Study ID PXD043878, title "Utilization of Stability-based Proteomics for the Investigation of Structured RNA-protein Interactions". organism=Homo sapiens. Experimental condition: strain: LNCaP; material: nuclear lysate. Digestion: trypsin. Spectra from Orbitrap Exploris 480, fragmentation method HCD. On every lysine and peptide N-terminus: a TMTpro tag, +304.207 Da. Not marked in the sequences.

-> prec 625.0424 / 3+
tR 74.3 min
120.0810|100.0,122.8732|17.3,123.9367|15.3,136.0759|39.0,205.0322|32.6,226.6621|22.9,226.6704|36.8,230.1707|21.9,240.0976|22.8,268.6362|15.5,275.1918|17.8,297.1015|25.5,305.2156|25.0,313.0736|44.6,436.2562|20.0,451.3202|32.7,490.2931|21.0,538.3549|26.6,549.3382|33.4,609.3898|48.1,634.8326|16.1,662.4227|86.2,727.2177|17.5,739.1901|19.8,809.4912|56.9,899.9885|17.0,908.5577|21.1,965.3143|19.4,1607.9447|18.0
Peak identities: 451.3202 = y1, 538.3549 = y2, 609.3898 = y3, 436.2562 = b1, 549.3382 = b2, 662.4227 = b3, 809.4912 = b4, 908.5577 = b5, 120.0810 = imm. F, 305.2156 = whole tag
What it could be: {"MLLFVEQVASK": 0.99}
Formula: C74[13C]14H147N15[15N]4O22S; Precursor error: +0.7 ppm; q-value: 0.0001; From protein: La-related protein 4 (LARP4, Q71RC2); Position in protein: 1-11; Neutral mass: 1872.105 Da